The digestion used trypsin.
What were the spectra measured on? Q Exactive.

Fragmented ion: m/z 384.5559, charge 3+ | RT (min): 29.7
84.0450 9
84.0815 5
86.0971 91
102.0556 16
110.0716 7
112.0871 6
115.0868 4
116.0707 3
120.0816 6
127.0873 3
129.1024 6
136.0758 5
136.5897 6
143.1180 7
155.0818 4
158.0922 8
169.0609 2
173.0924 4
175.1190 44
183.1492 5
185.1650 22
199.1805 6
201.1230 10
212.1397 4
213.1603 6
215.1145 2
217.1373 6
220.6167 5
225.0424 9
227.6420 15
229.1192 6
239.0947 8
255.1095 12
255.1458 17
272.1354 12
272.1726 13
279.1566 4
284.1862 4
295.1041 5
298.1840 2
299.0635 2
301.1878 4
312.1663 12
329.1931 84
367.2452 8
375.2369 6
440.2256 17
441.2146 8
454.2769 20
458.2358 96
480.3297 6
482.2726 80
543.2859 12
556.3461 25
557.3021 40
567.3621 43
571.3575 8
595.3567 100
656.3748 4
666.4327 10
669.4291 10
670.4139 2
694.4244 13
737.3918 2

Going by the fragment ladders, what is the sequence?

In neutral form, the 3+ precursor at m/z 384.5559 has a mass of 1150.646 Da.

y fragments, read from the C-terminus, starting with one water and one proton (19.018):
y1 175.1190: +156.1012 = R
y2 272.1726: +97.0536 = P
y3 329.1931: +57.0205 = G
y4 458.2358: +129.0427 = E
y5 557.3021: +99.0663 = V
Subtracting the last y ion from MH+: 594.35 = an open gap

b ladder (N-terminus first), start = proton (1.007):
b2 272.1354: +271.1281 = a gap that could be D + R
b4 482.2726: +210.1372 = a gap that could be L/I + P
b5 595.3567: +113.0841 = L/I
b6 694.4244: +99.0677 = V

Sequence with mass gaps: [271.1281][210.1372]LVEGPR. Any L could be I.

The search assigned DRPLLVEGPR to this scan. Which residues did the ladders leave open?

271.1281: DR, 271.128 by calculation
210.1372: PL, 210.137 by calculation
Its calculated mass is 1150.646 Da, and the precursor gives 1150.646.

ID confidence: 99%
Fragment assignments: y1 at 175.1190; y2 at 272.1726; y2²⁺ at 136.5897; y3 at 329.1931; y4 at 458.2358; y5 at 557.3021; y5²⁺ at 279.1566; b2 at 272.1354; b4 at 482.2726; b5 at 595.3567; b5²⁺ at 298.1840; b6 at 694.4244; y1-NH3 at 158.0922; y2-NH3 at 255.1458; y3-NH3 at 312.1663; y4-H2O at 440.2256; y4-H2O²⁺ at 220.6167; b2-NH3 at 255.1095; a4 at 454.2769; a5 at 567.3621; a6 at 666.4327; int(GP-CO) at 127.0873; int(GP) at 155.0818; int(LV-CO) at 185.1650; int(VE-CO) at 201.1230; int(LV) at 213.1603; int(VE) at 229.1192; int(RPL) at 367.2452; int(RPLL) at 480.3297; Imm-E-H2O at 84.0450; Imm-L/I at 86.0971; Imm-E at 102.0556; Imm-R-NH3 at 112.0871